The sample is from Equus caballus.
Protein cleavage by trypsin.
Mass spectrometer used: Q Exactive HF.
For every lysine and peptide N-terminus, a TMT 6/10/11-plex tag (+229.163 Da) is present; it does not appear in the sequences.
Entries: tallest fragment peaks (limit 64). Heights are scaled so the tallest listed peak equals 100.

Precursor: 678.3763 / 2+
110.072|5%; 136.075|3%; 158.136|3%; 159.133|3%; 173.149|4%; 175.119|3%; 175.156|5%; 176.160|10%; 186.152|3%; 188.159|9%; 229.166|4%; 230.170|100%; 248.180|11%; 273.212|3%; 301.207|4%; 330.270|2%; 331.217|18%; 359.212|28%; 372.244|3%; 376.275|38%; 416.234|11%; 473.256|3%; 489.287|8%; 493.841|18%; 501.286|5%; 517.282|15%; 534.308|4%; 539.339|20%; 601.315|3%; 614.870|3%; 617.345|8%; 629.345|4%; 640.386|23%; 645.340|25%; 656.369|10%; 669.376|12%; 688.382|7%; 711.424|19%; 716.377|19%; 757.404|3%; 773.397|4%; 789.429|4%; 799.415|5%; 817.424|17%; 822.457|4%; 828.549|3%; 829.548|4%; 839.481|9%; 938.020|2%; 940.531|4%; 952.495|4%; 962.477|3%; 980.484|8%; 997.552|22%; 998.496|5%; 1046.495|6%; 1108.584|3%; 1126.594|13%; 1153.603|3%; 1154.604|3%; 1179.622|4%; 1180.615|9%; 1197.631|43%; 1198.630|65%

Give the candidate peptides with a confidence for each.
EGTQATYK (firm)

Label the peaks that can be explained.
230.17 intact tag, 376.28 y1, 359.21 b1, 645.34 b4, 640.39 y3, 997.55 y7, 539.34 y2, 716.38 b5, 711.42 y4, 331.22 a1, 817.42 b6, 517.28 b3, 669.38 p-18^2+, 416.23 b2, 839.48 y5, 980.48 b7, 617.35 a4, 489.29 a3, 688.38 a5, 799.42 b6-18, 940.53 y6, 789.43 a6, 952.50 a7, 822.46 y5-17, 136.08 immonium Y, 962.48 b7-18

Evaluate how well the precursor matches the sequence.
The theoretical m/z is 678.3822, which gives an error of -8.7 ppm.

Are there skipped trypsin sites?
Missed cleavages: none.

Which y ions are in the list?
y1, y2, y3, y4, y5, y6 and y7.

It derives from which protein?
Complement factor H (CFH, F7E3H8), residues 52 to 59.